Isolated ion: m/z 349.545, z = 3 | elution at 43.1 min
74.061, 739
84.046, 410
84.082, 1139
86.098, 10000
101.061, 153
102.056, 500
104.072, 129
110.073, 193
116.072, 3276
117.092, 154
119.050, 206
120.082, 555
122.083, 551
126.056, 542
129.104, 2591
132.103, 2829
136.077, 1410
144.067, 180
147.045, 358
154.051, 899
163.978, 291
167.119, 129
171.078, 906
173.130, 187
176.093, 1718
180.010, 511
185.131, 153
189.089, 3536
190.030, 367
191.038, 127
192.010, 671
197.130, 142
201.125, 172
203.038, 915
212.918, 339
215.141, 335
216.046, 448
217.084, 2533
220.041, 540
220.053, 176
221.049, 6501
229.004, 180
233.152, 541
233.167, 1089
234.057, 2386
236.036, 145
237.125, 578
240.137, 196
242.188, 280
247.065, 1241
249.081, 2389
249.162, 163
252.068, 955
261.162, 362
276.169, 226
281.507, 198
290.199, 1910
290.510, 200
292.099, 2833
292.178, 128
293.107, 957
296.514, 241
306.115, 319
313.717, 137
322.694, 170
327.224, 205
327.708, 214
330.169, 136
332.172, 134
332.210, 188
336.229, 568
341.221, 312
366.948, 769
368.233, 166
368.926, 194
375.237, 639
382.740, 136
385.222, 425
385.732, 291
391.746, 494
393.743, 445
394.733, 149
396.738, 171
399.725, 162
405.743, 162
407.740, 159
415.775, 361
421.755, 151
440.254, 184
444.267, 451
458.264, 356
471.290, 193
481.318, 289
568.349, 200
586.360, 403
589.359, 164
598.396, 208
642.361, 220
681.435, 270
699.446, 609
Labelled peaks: y1 = 132.103, y2 = 233.152, y5 = 589.359, y7++ = 415.775, b2 = 217.084, b3 = 330.169, b4 = 458.264, b5 = 586.360, b7++ = 407.740, y2-H2O = 215.141, y6-H2O = 699.446, y8-H2O++ = 471.290, b4-H2O = 440.254, b5-H2O = 568.349, a2 = 189.089, Imm-T = 74.061, Imm-E-H2O = 84.046, Imm-K-NH3 = 84.082, Imm-L/I = 86.098, Imm-E = 102.056
Proposed sequence: SELKKEVTL [99%]
Formula: C46H83N11O16
Monoisotopic mass: 1045.6019 Da
Intensity explained: 34%
Bond coverage: 6 of 8
Protein: Nuclear pore complex protein Nup160 (NUP160, Q12769)
Observed mass: 1045.613 Da
Order not fixed by the main ion series: S1-E2, E6-V7

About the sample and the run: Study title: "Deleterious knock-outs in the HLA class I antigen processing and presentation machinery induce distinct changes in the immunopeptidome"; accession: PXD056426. The biological source of the sample is Homo sapiens. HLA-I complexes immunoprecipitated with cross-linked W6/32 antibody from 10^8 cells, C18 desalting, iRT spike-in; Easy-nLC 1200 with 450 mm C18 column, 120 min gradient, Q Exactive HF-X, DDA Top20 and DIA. Conditions of this sample: strain: HAP1; material: cultured cells; extract: HLA class I immunopeptides (W6/32 immunoprecipitation). Protease treatment was omitted before the peptides were measured. Fragmentation type: HCD.